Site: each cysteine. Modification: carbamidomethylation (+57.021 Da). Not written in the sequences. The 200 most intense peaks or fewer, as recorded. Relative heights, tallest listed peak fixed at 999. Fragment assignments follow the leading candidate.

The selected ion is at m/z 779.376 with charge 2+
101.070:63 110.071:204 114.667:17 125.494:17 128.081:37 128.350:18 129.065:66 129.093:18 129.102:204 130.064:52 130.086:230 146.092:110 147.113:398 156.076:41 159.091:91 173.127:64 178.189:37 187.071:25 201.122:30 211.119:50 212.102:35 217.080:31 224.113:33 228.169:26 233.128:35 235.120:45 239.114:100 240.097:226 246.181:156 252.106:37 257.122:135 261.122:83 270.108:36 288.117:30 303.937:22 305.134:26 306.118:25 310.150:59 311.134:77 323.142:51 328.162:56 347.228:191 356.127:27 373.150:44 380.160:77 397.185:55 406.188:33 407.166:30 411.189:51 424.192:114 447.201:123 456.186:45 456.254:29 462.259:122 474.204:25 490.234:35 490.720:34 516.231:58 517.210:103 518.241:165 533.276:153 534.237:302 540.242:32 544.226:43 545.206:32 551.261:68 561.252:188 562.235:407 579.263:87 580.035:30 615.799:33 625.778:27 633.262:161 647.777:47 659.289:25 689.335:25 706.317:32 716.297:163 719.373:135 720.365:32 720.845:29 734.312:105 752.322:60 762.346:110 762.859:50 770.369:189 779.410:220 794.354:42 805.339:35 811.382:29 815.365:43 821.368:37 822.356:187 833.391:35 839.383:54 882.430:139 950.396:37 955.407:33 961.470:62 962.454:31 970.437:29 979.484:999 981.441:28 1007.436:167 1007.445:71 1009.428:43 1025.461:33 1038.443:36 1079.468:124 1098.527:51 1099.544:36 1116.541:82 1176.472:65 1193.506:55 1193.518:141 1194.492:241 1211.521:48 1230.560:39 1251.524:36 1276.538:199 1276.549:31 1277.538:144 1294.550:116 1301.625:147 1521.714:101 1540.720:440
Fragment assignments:
- 101.070: a1
- 110.071: immonium H
- 129.102: y1-H2O
- 130.086: y1-NH3
- 147.113: y1
- 159.091: immonium W
- 173.127: internal TV-CO
- 187.071: internal AD
- 201.122: internal TV
- 217.080: internal DT
- 224.113: internal NH-CO
- 228.169: y2-H2O
- 233.128: internal PY-CO
- 235.120: internal HP
- 239.114: b2-H2O
- 240.097: b2-NH3
- 246.181: y2
- 252.106: internal NH
- 257.122: b2
- 261.122: internal PY
- 270.108: internal ADT-H2O
- 288.117: internal ADT
- 310.150: b3-H2O
- 311.134: b3-NH3
- 328.162: b3
- 347.228: y3
- 373.150: internal WAD
- 411.189: b7-H2O(2+)
- 424.192: b4-H2O
- 447.201: internal PYW
- 462.259: y4
- 518.241: internal PYWA
- 540.242: b9-NH3(2+)
- 561.252: b5-H2O
- 562.235: b5-NH3
- 579.263: b5
- 615.799: y10(2+)
- 633.262: internal PYWAD
- 647.777: b11-H2O(2+)
- 659.289: b6-NH3
- 706.317: b12(2+)
- 719.373: y6
- 734.312: internal PYWADT
- 770.369: precursor-H2O(2+)
- 811.382: a7
- 821.368: b7-H2O
- 822.356: b7-NH3
- 839.383: b7
- 882.430: y7
- 961.470: y8-H2O
- 962.454: y8-NH3
- 979.484: y8
- 1007.445: b8-H2O
- 1025.461: b8
- 1079.468: b9-NH3
- 1098.527: y9-H2O
- 1116.541: y9
- 1193.518: b10-H2O
- 1194.492: b10-NH3
- 1211.521: b10
- 1294.550: b11-H2O
- 1301.625: y11
Potential peptides:
  QQANHPYWADTVK, 99%
Modifications: none
Calculated mass: 1556.7372 Da
Precursor neutral mass: 1556.737 Da

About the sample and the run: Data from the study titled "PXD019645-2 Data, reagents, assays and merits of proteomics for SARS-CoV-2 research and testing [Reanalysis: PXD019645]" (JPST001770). The peptides come from proteins digested with trypsin. Measured on Orbitrap Fusion Lumos.